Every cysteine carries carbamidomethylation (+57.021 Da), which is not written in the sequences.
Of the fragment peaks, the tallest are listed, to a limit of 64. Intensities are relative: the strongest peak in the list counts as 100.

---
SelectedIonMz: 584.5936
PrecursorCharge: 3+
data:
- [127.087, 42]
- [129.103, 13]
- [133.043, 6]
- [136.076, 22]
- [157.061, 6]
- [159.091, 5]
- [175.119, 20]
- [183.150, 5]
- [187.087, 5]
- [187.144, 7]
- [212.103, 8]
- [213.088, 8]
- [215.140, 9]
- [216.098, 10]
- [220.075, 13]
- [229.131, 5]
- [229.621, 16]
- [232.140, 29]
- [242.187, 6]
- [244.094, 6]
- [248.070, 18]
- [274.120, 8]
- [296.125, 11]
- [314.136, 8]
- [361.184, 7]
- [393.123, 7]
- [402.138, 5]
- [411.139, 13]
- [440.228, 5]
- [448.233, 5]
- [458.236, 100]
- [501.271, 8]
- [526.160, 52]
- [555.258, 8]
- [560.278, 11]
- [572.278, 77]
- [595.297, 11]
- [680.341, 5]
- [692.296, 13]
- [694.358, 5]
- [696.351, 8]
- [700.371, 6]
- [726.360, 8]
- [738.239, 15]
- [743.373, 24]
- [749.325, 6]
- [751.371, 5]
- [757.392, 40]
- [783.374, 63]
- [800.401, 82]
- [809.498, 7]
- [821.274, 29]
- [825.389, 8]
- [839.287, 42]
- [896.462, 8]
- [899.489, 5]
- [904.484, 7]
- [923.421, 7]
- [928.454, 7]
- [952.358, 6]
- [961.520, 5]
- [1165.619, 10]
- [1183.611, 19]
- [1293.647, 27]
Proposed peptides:
1. CSYDPDTLGK[+43.0058]NPEGR	0.90
Modifications: carbamylation on K10; Theoretical neutral mass: 1750.7581 Da; Cleavages seen: 11 of 14; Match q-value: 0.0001; Protein: Glutamine--tRNA ligase (glnS, Q9I2U8); Residues: 437-451; Organism: Pseudomonas aeruginosa; Observed mass: 1750.759 Da; Order not fixed by the main ion series: C1-S2, Y3-D4, P5-D6
Fragment assignments: {"133.043": "a1", "136.076": "imm Y", "175.119": "y1", "187.144": "internal TL-28", "212.103": "internal NP", "213.088": "internal DP", "215.140": "internal TL", "220.075": "a2", "229.131": "internal GK[+43.0058]", "229.621": "y4^2", "232.140": "y2", "248.070": "b2", "296.125": "internal PDT-18", "314.136": "internal PDT", "361.184": "y3", "393.123": "b3-18", "440.228": "y4-18", "458.236": "y4", "526.160": "b4", "572.278": "y5", "738.239": "b6", "743.373": "y6", "783.374": "y7-17", "800.401": "y7", "821.274": "b7-18", "839.287": "b7", "896.462": "y8-17"}

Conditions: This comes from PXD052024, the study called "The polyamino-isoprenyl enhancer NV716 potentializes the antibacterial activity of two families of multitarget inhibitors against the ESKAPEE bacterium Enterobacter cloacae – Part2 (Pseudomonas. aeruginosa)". Sample species: Pseudomonas aeruginosa BWHPSA046. Protease for the digest: trypsin. Measured on Q Exactive Plus. Fragment peaks have been charge-reduced to 1+ wherever their charge could be determined.